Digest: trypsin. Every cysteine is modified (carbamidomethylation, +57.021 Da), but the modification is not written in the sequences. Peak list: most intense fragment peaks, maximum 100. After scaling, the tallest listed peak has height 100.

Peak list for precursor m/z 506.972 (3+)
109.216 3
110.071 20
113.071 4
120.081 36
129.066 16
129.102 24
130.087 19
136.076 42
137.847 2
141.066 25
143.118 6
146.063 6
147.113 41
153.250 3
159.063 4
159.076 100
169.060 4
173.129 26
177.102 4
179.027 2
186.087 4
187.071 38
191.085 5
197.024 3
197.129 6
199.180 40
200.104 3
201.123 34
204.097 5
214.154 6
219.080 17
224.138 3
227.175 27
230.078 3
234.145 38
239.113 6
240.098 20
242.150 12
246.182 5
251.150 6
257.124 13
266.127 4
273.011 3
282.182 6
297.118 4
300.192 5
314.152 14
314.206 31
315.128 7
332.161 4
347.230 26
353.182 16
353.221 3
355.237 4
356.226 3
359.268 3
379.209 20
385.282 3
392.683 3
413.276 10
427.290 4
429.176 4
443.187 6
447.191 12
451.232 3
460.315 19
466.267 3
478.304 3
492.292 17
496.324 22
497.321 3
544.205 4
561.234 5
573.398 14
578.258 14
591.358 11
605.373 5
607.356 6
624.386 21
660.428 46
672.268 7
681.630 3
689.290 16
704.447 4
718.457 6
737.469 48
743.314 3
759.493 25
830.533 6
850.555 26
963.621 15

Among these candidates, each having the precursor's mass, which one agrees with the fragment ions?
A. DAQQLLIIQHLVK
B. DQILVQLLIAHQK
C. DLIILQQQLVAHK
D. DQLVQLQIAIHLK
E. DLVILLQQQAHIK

It is A, DAQQLLIIQHLVK.

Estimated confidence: 0.99
Ions assigned: 110.071 is immonium H | 129.102 is y1-H2O | 130.087 is y1-NH3 | 147.113 is y1 | 159.076 is a2 | 169.060 is b2-H2O | 187.071 is b2 | 246.182 is y2 | 297.118 is b3-H2O | 315.128 is b3 | 355.237 is internal QLL | 359.268 is y3 | 379.209 is internal IQH | 443.187 is b4 | 492.292 is internal IIQH | 496.324 is y4 | 607.356 is y5-NH3 | 624.386 is y5 | 737.469 is y6 | 850.555 is y7 | 963.621 is y8